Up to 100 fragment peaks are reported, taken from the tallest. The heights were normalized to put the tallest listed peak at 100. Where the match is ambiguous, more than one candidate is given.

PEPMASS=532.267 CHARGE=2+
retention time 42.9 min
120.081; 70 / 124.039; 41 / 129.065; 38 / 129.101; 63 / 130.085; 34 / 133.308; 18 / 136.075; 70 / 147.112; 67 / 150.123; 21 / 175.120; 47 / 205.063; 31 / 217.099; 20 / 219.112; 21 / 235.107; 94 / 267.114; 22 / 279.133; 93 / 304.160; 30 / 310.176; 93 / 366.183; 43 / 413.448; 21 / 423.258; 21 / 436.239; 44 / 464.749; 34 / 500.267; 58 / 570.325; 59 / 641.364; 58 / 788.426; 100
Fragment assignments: y6 788.426, y2 310.176, imm(F) 120.081, imm(Y) 136.075, y1 147.112, y1-H2O 129.101, y4 570.325, y5 641.364, parent-CH4SO(2+) 500.267, b2 129.065, y1-NH3 130.085, internal GM(+15.99) 205.063, internal FA 219.112, y3 423.258
Putative IDs: {"AGM(+15.99)FAFIYK": "99%"}
PTMs: oxidation on M3
Calculated mass: 1062.5208 Da
Explained intensity: 60%
Backbone bonds with an ion: 7 of 8
Source protein: Hypersensitive to pore-forming toxin protein 40 (hpo-40, Q23647)
Neutral mass: 1062.519 Da
Residues the ladder does not order: A1-G2

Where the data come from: Species sampled: Caenorhabditis elegans. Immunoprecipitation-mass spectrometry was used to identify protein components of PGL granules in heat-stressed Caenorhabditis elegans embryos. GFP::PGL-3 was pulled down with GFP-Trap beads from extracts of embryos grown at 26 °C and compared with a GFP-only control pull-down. Sample details: material: embryos; treatment: heat stress (26 °C); extract: GFP-Trap immunoprecipitation. Proteolysis was carried out with trypsin. Data were collected with HCD fragmentation on Orbitrap Exploris 480.